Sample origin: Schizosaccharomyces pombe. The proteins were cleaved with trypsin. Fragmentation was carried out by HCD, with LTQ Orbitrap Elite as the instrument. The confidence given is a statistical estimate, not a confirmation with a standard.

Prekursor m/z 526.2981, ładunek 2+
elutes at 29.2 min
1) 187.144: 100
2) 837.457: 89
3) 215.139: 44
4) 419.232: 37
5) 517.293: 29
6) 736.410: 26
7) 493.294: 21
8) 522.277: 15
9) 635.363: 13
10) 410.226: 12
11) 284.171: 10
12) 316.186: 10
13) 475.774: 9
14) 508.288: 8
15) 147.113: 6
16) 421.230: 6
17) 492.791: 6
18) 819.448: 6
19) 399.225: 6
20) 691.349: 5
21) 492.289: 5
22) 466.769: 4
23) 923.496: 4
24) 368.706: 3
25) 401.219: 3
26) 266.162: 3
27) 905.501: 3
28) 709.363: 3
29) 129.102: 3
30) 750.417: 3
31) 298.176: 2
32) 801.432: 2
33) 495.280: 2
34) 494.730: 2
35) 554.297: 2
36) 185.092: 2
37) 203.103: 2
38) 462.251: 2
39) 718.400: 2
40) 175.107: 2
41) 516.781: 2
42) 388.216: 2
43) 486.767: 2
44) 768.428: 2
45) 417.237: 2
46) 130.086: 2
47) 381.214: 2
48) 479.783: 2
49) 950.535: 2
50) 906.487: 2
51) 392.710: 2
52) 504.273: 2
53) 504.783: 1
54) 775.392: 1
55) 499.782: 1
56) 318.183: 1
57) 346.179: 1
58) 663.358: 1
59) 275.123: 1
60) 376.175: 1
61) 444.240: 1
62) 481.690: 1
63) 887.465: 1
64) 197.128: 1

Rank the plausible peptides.
TLTTLTHHK (prob. 99%)

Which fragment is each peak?
129.102 = y1-18, 130.086 = y1-17, 147.113 = y1, 175.107 = TT-28 internal, 185.092 = TT-18 internal, 187.144 = a2, 197.128 = b2-18, 203.103 = TT internal, 215.139 = b2, 266.162 = y2-18, 275.123 = HH internal, 284.171 = y2, 298.176 = b3-18, 316.186 = b3, 318.183 = y5^2, 368.706 = y6^2, 376.175 = THH internal, 399.225 = b4-18, 410.226 = y7-18^2, 417.237 = b4, 419.232 = y7^2, 421.230 = y3, 444.240 = b8-18^2, 466.769 = y8-18^2, 475.774 = y8^2, 504.273 = y4-18, 517.293 = prec-18^2, 522.277 = y4, 635.363 = y5, 718.400 = y6-18, 736.410 = y6, 750.417 = b7-18, 768.428 = b7, 819.448 = y7-18, 837.457 = y7, 887.465 = b8-18, 950.535 = y8

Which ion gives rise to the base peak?
m/z 187.144 represents a2, namely the first 2 residues (TL), charge 1+, minus CO.